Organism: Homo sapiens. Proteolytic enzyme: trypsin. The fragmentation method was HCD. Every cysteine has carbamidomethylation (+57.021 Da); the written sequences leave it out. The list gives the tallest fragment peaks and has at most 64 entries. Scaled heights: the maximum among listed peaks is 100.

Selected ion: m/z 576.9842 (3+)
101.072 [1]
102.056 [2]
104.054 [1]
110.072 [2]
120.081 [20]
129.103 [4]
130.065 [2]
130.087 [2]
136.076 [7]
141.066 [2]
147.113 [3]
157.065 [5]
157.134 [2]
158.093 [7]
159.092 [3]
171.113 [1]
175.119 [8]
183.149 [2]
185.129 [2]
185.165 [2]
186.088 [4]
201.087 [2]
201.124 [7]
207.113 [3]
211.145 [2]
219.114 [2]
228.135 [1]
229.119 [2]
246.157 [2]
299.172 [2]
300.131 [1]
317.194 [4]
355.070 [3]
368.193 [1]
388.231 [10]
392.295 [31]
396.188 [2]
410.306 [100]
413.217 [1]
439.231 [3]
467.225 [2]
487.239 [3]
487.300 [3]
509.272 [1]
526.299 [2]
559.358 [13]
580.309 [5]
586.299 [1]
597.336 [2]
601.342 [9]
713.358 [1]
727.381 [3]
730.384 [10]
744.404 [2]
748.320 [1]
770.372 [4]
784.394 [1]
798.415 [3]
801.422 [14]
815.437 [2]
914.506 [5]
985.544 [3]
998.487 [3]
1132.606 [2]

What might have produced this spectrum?
  NAGGLLAFALAENVAAAR - near certain

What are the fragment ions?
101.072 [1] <none>
102.056 [2] <imm E>
104.054 [1] <none>
110.072 [2] <none>
120.081 [20] <imm F>
129.103 [4] <none>
130.065 [2] <none>
130.087 [2] <none>
136.076 [7] <none>
141.066 [2] <none>
147.113 [3] <none>
157.065 [5] <none>
157.134 [2] <none>
158.093 [7] <a2>
159.092 [3] <none>
171.113 [1] <none>
175.119 [8] <y1>
183.149 [2] <none>
185.129 [2] <none>
185.165 [2] <none>
186.088 [4] <b2>
201.087 [2] <none>
201.124 [7] <none>
207.113 [3] <none>
211.145 [2] <none>
219.114 [2] <none>
228.135 [1] <int GGL>
229.119 [2] <none>
246.157 [2] <y2>
299.172 [2] <int AGGL>
300.131 [1] <b4>
317.194 [4] <y3>
355.070 [3] <none>
368.193 [1] <none>
388.231 [10] <y4>
392.295 [31] <none>
396.188 [2] <b5-NH3>
410.306 [100] <none>
413.217 [1] <b5>
439.231 [3] <none>
467.225 [2] <none>
487.239 [3] <none>
487.300 [3] <y5>
509.272 [1] <b6-NH3>
526.299 [2] <b6>
559.358 [13] <none>
580.309 [5] <b7-NH3>
586.299 [1] <none>
597.336 [2] <b7>
601.342 [9] <y6>
713.358 [1] <y7-NH3>
727.381 [3] <b8-NH3>
730.384 [10] <y7>
744.404 [2] <b8>
748.320 [1] <none>
770.372 [4] <none>
784.394 [1] <y8-NH3>
798.415 [3] <b9-NH3>
801.422 [14] <y8>
815.437 [2] <b9>
914.506 [5] <y9>
985.544 [3] <y10>
998.487 [3] <none>
1132.606 [2] <y11>

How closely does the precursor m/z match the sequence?
The expected m/z is 576.9846, making the error -0.6 ppm.

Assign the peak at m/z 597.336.
The peak at m/z 597.336 comes from b7, that is, the first 7 residues (NAGGLLA), charge 1+.

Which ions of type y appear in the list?
y1, y2, y3, y4, y5, y6, y7, y8, y9, y10 and y11.